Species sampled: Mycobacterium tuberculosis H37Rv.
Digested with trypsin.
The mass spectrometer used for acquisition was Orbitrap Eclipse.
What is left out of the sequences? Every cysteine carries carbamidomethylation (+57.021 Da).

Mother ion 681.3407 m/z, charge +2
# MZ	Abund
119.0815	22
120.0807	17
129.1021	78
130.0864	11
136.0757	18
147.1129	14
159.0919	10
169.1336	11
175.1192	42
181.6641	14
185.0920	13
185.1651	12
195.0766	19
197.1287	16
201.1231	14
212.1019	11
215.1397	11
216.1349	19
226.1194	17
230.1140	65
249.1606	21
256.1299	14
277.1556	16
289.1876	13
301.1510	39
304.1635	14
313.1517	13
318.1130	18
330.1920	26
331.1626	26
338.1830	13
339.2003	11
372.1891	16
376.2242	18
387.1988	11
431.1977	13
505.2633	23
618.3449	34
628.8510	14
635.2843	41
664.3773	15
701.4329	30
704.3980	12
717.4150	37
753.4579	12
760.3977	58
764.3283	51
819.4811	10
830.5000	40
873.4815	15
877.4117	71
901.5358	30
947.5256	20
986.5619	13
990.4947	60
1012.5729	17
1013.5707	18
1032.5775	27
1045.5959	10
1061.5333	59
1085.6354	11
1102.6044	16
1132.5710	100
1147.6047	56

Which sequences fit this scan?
{"TQAALLEAMEER": "99%"}

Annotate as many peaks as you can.
175.12: y1, 212.10: b2-H2O, 230.11: b2, 301.15: b3, 304.16: y2, 372.19: b4, 635.28: y5, 764.33: y6, 877.41: y7, 990.49: y8, 1061.53: y9, 1132.57: y10

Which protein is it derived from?
Probable methanol dehydrogenase transcriptional regulatory protein MoxR2 (moxR2, I6YGX9), residues 159 to 170.

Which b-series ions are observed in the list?
b2, b3 and b4.

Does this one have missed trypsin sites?
The peptide contains none.